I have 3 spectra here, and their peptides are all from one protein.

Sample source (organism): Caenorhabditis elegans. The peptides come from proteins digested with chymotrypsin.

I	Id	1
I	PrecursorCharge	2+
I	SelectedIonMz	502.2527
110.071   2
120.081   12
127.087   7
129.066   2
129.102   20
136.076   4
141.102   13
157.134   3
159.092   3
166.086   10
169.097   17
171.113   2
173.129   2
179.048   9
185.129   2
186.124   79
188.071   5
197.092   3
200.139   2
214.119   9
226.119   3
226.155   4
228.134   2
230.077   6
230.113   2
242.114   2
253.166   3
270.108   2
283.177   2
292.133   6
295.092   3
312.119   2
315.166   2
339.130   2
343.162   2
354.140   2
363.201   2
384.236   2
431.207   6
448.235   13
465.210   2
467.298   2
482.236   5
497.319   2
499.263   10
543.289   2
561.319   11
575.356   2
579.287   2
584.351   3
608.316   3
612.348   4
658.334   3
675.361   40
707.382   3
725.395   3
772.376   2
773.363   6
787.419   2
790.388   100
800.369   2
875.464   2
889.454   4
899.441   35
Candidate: NVDNIRIC(cam)
Confidence: confident, 99%
Peaks accounted for: 179.048 [y1], 186.124 [a2], 197.092 [b2-NH3], 200.139 [NI-CO internal], 214.119 [b2], 228.134 [NI internal], 230.077 [DN internal], 292.133 [y2], 312.119 [b3-NH3], 343.162 [DNI internal], 384.236 [NIR internal], 431.207 [y3-NH3], 448.235 [y3], 497.319 [NIRI internal], 499.263 [DNIR internal], 561.319 [y4], 658.334 [y5-NH3], 675.361 [y5], 772.376 [y6-H2O], 773.363 [y6-NH3], 790.388 [y6], 889.454 [y7]

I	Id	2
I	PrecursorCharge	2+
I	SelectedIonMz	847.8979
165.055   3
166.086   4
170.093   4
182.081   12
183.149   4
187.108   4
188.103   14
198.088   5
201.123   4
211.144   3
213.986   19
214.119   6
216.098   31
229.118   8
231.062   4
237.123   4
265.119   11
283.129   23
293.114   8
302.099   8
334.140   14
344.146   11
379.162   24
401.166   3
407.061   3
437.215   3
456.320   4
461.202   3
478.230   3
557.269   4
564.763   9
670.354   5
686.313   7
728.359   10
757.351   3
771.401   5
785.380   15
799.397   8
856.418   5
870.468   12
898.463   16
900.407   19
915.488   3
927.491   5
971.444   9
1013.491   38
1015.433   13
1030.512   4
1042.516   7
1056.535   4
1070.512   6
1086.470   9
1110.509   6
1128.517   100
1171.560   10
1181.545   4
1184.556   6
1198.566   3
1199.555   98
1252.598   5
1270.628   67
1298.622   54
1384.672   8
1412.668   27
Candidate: IDDVERAVDDAVNTY
Confidence: confident, 99%
Peaks accounted for: 182.081 [y1], 188.103 [NT-CO internal], 198.088 [NT-H2O internal], 201.123 [a2], 214.119 [VN internal], 216.098 [NT internal], 229.118 [b2], 231.062 [DD internal], 265.119 [y2-H2O], 283.129 [y2], 302.099 [DDA internal], 344.146 [b3], 379.162 [y3-H2O], 401.166 [AVDD internal], 478.230 [y4-H2O], 564.763 [b10++], 728.359 [b6], 771.401 [a7], 799.397 [b7], 870.468 [a8], 898.463 [b8], 1013.491 [b9], 1110.509 [b10-H2O], 1128.517 [b10], 1171.560 [a11], 1181.545 [b11-H2O], 1199.555 [b11], 1270.628 [a12], 1298.622 [b12], 1384.672 [a13], 1412.668 [b13]

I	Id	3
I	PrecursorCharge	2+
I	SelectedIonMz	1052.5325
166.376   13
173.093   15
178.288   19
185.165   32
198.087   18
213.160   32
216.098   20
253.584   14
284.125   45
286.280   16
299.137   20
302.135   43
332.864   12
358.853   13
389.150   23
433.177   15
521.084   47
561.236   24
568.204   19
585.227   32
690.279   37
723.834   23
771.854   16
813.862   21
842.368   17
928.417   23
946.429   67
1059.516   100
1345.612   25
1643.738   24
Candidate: ATEMQEKQIGDNTNTVVIL
Confidence: confident, 99%
Peaks accounted for: 173.093 [b2], 185.165 [VI-CO internal], 198.087 [NT-H2O internal], 213.160 [VI internal], 216.098 [NT internal], 284.125 [b3-H2O], 302.135 [b3], 389.150 [EMQ internal], 433.177 [b4], 561.236 [b5], 690.279 [b6], 723.834 [b13++], 771.854 [b14-H2O++], 928.417 [b8-H2O], 946.429 [b8], 1059.516 [b9], 1345.612 [b12], 1643.738 [b15-H2O]

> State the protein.
T-complex protein 1 subunit theta (cct-8, Q9N358).

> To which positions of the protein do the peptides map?
ATEMQEKQIGDNTNTVVIL (88-106), NVDNIRIC (198-205), IDDVERAVDDAVNTY (385-399).

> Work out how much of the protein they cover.
42 of the 548 residues, or 8%.